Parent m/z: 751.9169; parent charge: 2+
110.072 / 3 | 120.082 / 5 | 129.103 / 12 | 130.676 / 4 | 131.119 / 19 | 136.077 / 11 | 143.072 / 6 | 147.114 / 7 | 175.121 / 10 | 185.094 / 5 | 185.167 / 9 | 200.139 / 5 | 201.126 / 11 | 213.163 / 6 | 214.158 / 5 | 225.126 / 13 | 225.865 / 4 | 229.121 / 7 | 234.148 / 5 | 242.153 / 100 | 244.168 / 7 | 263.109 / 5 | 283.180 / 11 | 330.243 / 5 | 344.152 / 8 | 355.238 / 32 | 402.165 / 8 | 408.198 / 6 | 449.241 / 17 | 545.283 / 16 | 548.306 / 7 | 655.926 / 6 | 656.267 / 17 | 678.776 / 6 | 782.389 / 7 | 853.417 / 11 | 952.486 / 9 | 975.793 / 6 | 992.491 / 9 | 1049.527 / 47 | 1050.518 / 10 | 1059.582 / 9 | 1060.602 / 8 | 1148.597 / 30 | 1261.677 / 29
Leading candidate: LQIVGDDLTVTNSK
Confidence: 99%
PTMs: none
Molecular formula: C64H111N17O24
Calculated mass: 1501.7988 Da
Explained intensity: 62%
Measured neutral mass: 1501.819 Da
Order taken from the database: L1-Q2, D6-T9, T11-N12
Matched peaks: 242.153 is b2 | 1049.527 is y10 | 355.238 is b3 | 1148.597 is y11 | 1261.677 is y12 | 449.241 is y4 | 225.126 is b2-NH3 | 129.103 is y1-H2O | 201.126 is internal TV | 992.491 is y9 | 185.167 is internal IV-CO | 344.152 is internal DDL | 229.121 is internal DL | 147.114 is y1 | 548.306 is y5 | 213.163 is internal IV | 234.148 is y2 | 214.158 is a2

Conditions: The digestion used trypsin. MS/MS on Orbitrap Fusion, fragmentation by HCD.